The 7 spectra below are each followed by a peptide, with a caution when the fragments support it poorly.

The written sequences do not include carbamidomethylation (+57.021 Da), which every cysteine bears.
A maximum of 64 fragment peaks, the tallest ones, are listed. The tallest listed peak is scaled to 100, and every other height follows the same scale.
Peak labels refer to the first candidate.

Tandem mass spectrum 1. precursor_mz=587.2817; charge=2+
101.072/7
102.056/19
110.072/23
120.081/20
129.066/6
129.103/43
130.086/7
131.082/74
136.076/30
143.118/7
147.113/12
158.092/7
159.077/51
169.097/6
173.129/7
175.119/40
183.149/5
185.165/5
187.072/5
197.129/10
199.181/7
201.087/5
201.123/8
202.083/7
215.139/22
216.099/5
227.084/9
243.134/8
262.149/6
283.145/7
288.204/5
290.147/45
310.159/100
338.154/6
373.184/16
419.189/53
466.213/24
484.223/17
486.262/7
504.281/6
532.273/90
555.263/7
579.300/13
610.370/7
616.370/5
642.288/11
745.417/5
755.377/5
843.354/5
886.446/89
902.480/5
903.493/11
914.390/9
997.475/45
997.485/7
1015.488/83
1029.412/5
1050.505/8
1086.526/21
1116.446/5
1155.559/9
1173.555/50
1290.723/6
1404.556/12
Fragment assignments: nothing assigned
Call: unidentified

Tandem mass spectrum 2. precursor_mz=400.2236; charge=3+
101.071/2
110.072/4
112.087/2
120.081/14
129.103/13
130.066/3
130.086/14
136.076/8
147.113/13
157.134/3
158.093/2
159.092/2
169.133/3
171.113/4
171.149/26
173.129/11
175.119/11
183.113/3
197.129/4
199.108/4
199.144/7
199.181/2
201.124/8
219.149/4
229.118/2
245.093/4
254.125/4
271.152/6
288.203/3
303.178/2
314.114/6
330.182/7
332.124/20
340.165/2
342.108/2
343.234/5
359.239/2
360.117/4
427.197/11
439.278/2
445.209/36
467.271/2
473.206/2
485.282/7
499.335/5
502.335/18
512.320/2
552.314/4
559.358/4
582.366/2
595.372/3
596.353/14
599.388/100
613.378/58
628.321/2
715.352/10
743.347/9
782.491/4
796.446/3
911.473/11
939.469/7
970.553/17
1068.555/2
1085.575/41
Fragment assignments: nothing assigned
Call: not identified

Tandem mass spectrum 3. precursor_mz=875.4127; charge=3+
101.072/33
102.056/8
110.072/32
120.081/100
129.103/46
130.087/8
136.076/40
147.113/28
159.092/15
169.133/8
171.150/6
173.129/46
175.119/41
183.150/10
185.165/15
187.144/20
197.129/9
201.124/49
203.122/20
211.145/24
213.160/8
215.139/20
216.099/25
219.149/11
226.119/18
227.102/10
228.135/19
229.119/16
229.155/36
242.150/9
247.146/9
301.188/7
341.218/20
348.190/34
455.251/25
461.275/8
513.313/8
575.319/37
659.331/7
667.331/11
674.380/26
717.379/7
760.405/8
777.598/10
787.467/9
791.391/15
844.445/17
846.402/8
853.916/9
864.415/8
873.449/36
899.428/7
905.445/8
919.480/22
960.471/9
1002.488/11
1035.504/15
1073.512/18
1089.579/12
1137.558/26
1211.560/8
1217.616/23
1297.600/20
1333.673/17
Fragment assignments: nothing assigned
Call: not identified

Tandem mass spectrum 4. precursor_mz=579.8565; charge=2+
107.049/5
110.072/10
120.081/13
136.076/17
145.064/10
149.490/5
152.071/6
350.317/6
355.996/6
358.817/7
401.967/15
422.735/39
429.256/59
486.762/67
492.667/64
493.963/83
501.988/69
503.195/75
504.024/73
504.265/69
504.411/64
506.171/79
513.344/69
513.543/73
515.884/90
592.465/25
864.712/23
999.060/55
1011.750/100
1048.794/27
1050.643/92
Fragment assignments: 513.344 is y4, 120.081 is Imm-F
Call: FTRLGARLPK, low, 55%; alternatively anything else, low, 45%

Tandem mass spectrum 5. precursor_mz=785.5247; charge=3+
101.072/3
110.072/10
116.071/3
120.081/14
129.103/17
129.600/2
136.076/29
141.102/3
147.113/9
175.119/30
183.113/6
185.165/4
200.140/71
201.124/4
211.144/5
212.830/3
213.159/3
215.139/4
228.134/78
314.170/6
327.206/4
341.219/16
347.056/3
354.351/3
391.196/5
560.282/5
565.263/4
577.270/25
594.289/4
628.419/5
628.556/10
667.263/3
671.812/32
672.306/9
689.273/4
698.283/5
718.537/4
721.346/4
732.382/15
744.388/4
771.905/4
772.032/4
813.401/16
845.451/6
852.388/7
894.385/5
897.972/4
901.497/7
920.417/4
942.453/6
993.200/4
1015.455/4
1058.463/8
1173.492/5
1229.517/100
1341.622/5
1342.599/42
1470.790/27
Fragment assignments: nothing assigned
Call: not identified

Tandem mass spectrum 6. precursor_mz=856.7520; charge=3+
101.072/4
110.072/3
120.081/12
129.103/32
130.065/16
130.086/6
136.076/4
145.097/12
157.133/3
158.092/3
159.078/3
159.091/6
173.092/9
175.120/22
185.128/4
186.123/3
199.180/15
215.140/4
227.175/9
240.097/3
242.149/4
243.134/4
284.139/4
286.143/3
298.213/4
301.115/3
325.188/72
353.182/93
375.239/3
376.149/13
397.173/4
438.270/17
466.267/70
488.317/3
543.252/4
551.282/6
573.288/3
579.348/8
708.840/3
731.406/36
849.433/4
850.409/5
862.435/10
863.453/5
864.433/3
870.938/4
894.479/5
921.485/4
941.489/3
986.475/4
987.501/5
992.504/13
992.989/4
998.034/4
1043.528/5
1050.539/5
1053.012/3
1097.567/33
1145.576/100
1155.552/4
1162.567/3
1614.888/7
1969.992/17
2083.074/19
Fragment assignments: nothing assigned
Call: none found

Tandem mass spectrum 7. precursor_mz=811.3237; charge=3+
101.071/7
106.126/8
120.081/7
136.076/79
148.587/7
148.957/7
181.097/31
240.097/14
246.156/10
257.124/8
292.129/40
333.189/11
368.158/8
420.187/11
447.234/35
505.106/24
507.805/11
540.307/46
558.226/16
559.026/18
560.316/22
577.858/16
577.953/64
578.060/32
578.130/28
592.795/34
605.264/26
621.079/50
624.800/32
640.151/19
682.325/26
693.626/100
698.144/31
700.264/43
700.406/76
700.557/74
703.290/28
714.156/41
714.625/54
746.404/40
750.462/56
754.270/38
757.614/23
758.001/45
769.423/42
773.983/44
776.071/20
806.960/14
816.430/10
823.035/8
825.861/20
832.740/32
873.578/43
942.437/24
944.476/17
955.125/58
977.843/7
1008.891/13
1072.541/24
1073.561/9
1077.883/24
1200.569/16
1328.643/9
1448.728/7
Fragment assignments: nothing assigned
Call: no peptide assigned

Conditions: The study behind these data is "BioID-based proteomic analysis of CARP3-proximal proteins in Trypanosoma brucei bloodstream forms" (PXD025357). Organism of origin: Trypanosoma brucei. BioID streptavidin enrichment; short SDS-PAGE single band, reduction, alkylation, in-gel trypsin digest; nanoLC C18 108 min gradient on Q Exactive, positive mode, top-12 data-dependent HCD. For digestion, trypsin was used. The data come from Q Exactive. These are deconvoluted peaks, so an ion of higher charge, the precursor included, can appear at its 1+ m/z.